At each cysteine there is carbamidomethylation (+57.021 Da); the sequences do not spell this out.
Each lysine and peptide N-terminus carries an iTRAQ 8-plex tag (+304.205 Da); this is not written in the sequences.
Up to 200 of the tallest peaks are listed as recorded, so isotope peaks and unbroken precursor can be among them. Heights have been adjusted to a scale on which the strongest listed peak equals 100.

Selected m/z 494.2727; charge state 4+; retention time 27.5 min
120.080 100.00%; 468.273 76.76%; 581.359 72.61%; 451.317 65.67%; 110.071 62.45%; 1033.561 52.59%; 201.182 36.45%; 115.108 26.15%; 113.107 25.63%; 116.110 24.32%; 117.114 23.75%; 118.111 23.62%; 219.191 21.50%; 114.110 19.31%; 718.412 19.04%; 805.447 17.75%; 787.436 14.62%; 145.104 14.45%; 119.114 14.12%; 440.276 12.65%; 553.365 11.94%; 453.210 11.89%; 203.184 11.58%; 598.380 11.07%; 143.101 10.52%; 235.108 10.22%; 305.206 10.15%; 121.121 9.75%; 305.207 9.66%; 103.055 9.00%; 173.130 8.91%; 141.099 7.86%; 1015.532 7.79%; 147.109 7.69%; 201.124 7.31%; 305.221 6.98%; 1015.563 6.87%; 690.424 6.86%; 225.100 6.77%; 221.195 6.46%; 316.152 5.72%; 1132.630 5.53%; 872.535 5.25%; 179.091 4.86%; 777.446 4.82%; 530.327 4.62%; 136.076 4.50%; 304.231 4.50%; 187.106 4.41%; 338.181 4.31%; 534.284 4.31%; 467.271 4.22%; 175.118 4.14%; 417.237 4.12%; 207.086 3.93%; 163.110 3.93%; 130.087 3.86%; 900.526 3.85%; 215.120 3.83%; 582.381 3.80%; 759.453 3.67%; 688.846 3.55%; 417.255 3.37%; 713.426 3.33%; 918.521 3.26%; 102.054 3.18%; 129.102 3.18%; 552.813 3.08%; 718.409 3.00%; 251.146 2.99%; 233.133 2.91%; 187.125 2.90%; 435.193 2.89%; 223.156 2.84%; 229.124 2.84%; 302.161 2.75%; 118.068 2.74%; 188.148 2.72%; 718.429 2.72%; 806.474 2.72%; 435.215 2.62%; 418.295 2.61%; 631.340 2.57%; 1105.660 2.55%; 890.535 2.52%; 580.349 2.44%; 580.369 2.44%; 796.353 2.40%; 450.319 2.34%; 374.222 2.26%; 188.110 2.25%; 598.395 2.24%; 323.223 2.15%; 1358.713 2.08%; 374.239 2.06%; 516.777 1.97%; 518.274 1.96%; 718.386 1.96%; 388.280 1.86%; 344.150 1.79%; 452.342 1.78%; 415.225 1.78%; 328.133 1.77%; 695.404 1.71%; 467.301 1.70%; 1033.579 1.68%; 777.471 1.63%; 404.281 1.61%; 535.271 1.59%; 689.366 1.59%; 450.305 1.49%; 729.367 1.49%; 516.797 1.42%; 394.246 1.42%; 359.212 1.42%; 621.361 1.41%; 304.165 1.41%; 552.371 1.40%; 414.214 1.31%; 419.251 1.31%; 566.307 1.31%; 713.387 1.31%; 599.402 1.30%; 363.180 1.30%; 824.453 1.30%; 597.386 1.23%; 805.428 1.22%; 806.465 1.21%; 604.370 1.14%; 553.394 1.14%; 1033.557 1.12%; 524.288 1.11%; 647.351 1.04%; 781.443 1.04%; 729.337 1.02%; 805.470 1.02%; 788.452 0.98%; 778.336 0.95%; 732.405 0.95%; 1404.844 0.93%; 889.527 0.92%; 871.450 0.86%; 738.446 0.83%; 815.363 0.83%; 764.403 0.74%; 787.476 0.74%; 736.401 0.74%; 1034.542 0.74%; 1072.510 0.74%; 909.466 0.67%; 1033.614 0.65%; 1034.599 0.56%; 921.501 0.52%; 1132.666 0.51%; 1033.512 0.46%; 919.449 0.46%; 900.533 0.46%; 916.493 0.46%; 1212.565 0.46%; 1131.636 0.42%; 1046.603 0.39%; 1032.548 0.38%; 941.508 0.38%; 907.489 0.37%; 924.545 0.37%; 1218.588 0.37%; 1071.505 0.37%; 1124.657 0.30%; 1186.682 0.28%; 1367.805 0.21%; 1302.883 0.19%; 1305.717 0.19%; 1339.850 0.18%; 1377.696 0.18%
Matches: {"YLHSLDVEDFK": 0.99}
PTMs: only the fixed ones
Formula: C77[13C]14H140N20[15N]2O26
Calculated monoisotopic mass: 1973.0720 Da
Precursor error: -5.2 ppm
Share of listed intensity explained: 57%
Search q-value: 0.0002
Fragment annotation: 102.054 = immonium E | 110.071 = immonium H | 113.107 = reporter ion | 114.110 = reporter ion | 115.108 = reporter ion | 116.110 = reporter ion | 117.114 = reporter ion | 118.111 = reporter ion | 119.114 = reporter ion | 121.121 = reporter ion | 136.076 = immonium Y | 201.124 = int. SL | 316.152 = int. SLD | 338.181 = int. LHS | 440.276 = a1 | 451.317 = y1 | 453.210 = int. HSLD | 468.273 = b1 | 553.365 = a2 | 581.359 = b2 | 598.380 = y2 | 631.340 = b8++ | 688.846 = b9++ | 690.424 = a3 | 695.404 = y3-H2O | 713.426 = y3 | 718.412 = b3 | 787.436 = b4-H2O | 805.447 = b4 | 824.453 = y4-H2O | 890.535 = a5 | 900.526 = b5-H2O | 918.521 = b5 | 941.508 = y5 | 1015.563 = b6-H2O | 1033.561 = b6 | 1132.630 = b7 | 1358.713 = b9-H2O

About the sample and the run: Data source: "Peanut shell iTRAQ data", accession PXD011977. Species sampled: Arachis hypogaea. Experimental condition: run type: fraction series; material: shell; extract: high-pH reversed-phase peptide fraction; itraq channels: mixed treatment conditions. Protein digestion was performed with trypsin. These spectra were measured on TripleTOF 5600.